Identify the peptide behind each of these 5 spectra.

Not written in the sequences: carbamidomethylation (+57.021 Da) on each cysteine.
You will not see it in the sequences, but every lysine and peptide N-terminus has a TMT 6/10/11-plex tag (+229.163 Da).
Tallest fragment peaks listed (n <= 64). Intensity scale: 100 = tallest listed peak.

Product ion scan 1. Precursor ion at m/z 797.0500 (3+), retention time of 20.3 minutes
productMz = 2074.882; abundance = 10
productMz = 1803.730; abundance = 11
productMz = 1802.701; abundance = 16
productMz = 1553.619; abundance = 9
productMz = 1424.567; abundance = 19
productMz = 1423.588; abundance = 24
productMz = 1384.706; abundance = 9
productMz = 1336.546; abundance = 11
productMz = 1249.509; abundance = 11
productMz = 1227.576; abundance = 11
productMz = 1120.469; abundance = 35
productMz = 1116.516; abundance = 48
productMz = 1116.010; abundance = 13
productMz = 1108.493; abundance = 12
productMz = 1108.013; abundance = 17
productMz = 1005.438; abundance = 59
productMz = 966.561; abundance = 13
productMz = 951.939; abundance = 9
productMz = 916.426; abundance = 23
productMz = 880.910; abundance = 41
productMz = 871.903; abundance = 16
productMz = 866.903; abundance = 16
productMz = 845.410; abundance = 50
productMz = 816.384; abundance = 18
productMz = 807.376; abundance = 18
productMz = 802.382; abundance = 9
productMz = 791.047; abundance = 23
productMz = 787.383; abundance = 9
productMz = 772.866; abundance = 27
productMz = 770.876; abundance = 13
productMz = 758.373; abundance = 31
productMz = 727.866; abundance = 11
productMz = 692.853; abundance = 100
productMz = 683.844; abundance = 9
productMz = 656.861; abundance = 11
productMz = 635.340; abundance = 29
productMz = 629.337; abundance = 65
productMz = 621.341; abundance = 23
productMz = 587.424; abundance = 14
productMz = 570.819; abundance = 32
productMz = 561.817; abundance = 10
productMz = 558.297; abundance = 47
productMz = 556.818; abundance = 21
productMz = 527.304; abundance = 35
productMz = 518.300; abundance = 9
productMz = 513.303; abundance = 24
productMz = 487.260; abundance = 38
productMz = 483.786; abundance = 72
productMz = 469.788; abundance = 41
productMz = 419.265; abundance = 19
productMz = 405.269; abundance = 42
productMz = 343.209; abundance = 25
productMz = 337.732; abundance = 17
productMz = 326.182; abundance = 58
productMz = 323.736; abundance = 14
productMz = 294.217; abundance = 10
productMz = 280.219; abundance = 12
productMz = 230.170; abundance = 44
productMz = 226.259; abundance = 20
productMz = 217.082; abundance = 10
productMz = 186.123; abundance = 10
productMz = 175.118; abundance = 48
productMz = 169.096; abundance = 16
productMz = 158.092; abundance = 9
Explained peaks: y1 = 175.118, y3 = 343.209, y5 = 487.260, y6 = 558.297, y7 = 629.337, y8 = 758.373, y9 = 845.410, y10 = 1005.438, y11 = 1120.469, y12 = 1249.509, y13 = 1336.546, y14 = 1423.588, y17 = 1802.701, b1 = 587.424, b1(2+) = 294.217, b2(2+) = 337.732, b3(2+) = 419.265, b4 = 966.561, b4(2+) = 483.786, b5(2+) = 527.304, b6(2+) = 570.819, b7(2+) = 635.340, b8 = 1384.706, b8(2+) = 692.853, b9(2+) = 772.866, b10(2+) = 816.384, b11(2+) = 880.910, b12(2+) = 916.426, b13(2+) = 951.939, b17(2+) = 1108.013, y1-NH3 = 158.092, y3-NH3 = 326.182, b5-H2O(2+) = 518.300, b6-H2O(2+) = 561.817, b8-H2O(2+) = 683.844, b10-H2O(2+) = 807.376, b11-H2O(2+) = 871.903, precursor-H2O(3+) = 791.047, int PA = 169.096, int ES = 217.082, whole tag = 230.170
Peptide matches: {"KSYESSEDCSEAAGSPAR": 0.99}
PTMs: only the fixed ones | Theoretical neutral mass: 2388.1269 Da | Mass error: +0.5 ppm | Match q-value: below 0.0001 | Protein match: RNA demethylase ALKBH5 (ALKBH5, Q6P6C2) | Position in protein: 370-387

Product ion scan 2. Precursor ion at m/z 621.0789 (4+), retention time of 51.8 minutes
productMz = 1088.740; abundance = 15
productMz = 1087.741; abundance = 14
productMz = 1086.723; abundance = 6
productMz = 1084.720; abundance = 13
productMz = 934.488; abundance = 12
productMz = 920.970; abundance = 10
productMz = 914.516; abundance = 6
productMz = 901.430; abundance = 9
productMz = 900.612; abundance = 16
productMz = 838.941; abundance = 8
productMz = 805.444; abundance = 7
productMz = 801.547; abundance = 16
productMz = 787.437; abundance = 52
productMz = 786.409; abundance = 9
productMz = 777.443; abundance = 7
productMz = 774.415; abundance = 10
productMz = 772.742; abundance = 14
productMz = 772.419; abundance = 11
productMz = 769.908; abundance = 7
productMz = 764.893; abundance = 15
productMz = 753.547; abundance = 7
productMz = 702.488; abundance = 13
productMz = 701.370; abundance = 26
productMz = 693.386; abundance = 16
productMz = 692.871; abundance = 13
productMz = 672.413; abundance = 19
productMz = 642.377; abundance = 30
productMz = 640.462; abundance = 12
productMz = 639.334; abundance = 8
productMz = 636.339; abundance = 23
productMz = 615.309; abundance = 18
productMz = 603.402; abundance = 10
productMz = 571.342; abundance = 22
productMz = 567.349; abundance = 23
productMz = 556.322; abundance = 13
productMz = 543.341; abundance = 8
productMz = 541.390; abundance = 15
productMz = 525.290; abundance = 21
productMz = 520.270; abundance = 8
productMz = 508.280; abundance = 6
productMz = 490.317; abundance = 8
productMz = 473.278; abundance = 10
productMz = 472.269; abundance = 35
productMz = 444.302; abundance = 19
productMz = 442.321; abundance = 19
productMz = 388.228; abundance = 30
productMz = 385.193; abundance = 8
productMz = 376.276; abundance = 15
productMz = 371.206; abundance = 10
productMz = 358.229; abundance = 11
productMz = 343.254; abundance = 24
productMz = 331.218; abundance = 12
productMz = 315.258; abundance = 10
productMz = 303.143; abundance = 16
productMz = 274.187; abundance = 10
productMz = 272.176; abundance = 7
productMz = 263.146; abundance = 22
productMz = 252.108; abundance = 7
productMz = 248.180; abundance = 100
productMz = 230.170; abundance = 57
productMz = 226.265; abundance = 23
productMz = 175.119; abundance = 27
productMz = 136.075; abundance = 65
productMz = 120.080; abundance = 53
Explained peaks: y1 = 175.119, y3 = 603.402, y7(2+) = 556.322, y8(2+) = 636.339, y9(2+) = 692.871, y10(2+) = 774.415, y11(2+) = 838.941, b1 = 358.229, b2 = 472.269, b3 = 571.342, b4 = 642.377, b5 = 805.444, b6 = 934.488, b5-H2O = 787.437, a3 = 543.341, a5 = 777.443, imm(Y) = 136.075, whole tag = 230.170
Peptide matches: {"QNVAYEYLCHLEEAKR": 0.99}
PTMs: only the fixed ones | Theoretical neutral mass: 2480.2888 Da | Mass error: -0.9 ppm | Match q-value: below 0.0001 | Protein match: Ras GTPase-activating-like protein IQGAP1 (IQGAP1, P46940) | Position in protein: 37-52

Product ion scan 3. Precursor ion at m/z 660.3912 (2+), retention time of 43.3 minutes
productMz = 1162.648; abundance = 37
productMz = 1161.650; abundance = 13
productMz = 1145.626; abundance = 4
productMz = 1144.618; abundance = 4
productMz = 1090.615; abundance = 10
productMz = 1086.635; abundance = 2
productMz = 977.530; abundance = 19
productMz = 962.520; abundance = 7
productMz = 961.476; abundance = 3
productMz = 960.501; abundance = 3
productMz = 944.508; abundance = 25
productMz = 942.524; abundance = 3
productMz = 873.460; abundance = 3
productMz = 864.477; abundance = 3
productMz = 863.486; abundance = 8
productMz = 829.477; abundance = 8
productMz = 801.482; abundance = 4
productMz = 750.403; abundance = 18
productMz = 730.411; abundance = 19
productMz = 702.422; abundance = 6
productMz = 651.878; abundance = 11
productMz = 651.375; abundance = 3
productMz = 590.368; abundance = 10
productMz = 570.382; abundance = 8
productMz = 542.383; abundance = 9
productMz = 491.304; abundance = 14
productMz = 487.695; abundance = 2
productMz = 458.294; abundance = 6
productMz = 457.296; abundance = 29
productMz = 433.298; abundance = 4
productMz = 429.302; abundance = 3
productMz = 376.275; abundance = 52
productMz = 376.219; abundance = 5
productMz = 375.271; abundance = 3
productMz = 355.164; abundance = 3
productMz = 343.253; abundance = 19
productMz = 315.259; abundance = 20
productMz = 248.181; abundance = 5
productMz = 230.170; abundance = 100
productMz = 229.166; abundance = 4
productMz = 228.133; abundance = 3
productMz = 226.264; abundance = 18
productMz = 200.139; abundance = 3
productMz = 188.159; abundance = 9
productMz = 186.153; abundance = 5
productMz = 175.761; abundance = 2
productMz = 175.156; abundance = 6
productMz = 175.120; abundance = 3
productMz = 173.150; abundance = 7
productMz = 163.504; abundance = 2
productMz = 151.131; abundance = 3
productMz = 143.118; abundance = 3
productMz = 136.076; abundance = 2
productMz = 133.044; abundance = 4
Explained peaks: y1 = 376.275, y2 = 491.304, y3 = 590.368, y4 = 750.403, y5 = 863.486, y6 = 977.530, b1 = 343.253, b2 = 457.296, b3 = 570.382, b4 = 730.411, b5 = 829.477, b6 = 944.508, y6-NH3 = 960.501, a1 = 315.259, a2 = 429.302, a3 = 542.383, a5 = 801.482, precursor-NH3(2+) = 651.878, int NL-CO = 200.139, int NL = 228.133, imm(C(cam)) = 133.044, whole tag = 230.170
Peptide matches: {"LNLCVDK": 0.99}
PTMs: only the fixed ones | Theoretical neutral mass: 1318.7685 Da | Mass error: -0.5 ppm | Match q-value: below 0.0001 | Protein match: Protein ITPRID2 (ITPRID2, P28290) | Position in protein: 302-308

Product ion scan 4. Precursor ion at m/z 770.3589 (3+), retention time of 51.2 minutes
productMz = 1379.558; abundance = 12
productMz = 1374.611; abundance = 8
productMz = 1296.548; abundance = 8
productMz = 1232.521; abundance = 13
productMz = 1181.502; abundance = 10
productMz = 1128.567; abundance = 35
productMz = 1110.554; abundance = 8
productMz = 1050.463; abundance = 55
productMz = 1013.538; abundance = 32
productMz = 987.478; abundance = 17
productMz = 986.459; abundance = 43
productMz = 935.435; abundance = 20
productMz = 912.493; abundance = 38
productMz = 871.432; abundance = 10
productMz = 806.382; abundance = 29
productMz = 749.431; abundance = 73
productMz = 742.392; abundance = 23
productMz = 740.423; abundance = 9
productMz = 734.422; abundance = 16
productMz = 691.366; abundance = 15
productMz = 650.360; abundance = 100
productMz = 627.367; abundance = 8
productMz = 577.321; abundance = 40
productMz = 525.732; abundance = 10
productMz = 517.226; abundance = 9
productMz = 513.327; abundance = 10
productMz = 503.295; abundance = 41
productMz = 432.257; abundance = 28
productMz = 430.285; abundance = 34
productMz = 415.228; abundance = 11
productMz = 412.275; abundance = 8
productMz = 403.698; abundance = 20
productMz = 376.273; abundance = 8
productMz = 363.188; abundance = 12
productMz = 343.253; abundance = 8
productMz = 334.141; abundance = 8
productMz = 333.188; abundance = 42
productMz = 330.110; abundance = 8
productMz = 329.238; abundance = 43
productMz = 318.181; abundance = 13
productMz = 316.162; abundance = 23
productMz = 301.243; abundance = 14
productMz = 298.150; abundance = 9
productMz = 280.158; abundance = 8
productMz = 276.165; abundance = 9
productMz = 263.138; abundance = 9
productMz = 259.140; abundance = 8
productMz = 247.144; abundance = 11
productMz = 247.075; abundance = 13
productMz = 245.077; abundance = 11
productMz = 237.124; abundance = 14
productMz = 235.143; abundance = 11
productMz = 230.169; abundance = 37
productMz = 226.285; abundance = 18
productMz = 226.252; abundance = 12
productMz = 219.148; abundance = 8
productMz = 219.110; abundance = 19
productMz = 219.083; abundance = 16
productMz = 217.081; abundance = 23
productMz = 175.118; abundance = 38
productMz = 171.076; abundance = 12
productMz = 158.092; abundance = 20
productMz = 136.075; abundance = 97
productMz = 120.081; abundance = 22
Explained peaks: y1 = 175.118, y2 = 276.165, y3 = 333.188, y4 = 432.257, y5 = 503.295, y6 = 650.360, y7 = 749.431, y8 = 912.493, y9 = 1013.538, y10 = 1128.567, b1 = 329.238, b2 = 430.285, b3 = 577.321, b4 = 691.366, b5 = 806.382, b6 = 935.435, b7 = 1050.463, b8 = 1181.502, y1-NH3 = 158.092, y2-NH3 = 259.140, y3-NH3 = 316.162, y4-NH3 = 415.228, y10-H2O = 1110.554, b2-H2O = 412.275, b3-CH4SO = 513.327, b4-CH4SO = 627.367, b5-CH4SO = 742.392, b6-CH4SO = 871.432, b7-CH4SO = 986.459, b10-H2O = 1379.558, a1 = 301.243, int DT = 217.081, int FA = 219.110, int VF-CO = 219.148, int YV-CO = 235.143, int DE = 245.077, int DM = 247.075, int VF = 247.144, int YV = 263.138, int VFA = 318.181, imm(F) = 120.081, imm(Y) = 136.075, whole tag = 230.169
Peptide matches: {"VTM(ox)NDEDMDTYVFAVGTR": 0.99}
PTMs: oxidation on M3 | Theoretical neutral mass: 2308.0554 Da | Mass error: -0.2 ppm | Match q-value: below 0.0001 | Protein match: PAT complex subunit CCDC47 (CCDC47, Q96A33) | Position in protein: 249-266

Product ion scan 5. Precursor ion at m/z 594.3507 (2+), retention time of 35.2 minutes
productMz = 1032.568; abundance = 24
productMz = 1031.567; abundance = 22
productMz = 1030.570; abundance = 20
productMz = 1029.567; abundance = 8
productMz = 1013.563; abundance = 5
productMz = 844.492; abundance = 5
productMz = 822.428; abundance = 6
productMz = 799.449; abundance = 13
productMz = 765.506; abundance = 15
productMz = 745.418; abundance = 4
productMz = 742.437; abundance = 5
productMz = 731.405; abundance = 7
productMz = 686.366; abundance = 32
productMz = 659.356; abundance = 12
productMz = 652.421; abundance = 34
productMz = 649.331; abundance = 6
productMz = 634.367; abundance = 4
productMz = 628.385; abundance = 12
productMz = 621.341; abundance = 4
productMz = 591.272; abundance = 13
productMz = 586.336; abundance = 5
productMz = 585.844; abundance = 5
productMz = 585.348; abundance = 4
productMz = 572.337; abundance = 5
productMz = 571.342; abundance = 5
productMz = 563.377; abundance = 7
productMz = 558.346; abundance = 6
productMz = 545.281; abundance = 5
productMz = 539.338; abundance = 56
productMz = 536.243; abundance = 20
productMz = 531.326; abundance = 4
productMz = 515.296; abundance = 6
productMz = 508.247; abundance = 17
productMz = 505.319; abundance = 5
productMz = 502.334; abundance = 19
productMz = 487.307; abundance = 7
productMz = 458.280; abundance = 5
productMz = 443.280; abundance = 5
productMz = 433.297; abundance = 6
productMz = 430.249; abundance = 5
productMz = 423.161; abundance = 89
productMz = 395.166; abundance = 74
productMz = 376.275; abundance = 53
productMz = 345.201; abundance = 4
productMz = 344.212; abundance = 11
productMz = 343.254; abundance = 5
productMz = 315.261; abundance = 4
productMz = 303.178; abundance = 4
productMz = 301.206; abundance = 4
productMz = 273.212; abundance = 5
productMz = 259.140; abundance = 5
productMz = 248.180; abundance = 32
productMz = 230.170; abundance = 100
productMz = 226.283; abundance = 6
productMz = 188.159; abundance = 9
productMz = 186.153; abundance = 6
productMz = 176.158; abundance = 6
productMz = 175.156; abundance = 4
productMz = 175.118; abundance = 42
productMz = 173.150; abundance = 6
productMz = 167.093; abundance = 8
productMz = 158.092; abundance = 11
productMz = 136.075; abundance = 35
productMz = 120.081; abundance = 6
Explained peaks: y1 = 175.118, y4 = 502.334, y6 = 745.418, y7 = 844.492, b1 = 344.212, b2 = 443.280, b3 = 571.342, b4 = 686.366, b5 = 799.449, y1-NH3 = 158.092, y2-NH3 = 259.140, precursor-H2O(2+) = 585.348, whole tag = 230.170, precursor-H2O(2+) 13C = 585.844
Peptide matches: {"NVQDIITR": 0.99}
PTMs: only the fixed ones | Theoretical neutral mass: 1186.6873 Da | Mass error: -0.4 ppm | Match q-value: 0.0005 | Protein match: Calmodulin-lysine N-methyltransferase (CAMKMT, Q7Z624) | Position in protein: 186-193

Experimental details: The sample was sourced from Homo sapiens. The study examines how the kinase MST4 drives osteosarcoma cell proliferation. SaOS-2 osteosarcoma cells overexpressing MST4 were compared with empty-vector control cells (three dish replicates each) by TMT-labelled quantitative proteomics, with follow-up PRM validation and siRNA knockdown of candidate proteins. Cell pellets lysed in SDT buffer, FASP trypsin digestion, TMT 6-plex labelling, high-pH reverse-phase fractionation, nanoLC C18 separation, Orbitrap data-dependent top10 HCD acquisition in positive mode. Cleavage enzyme: trypsin. Acquisition: HCD on Orbitrap Fusion.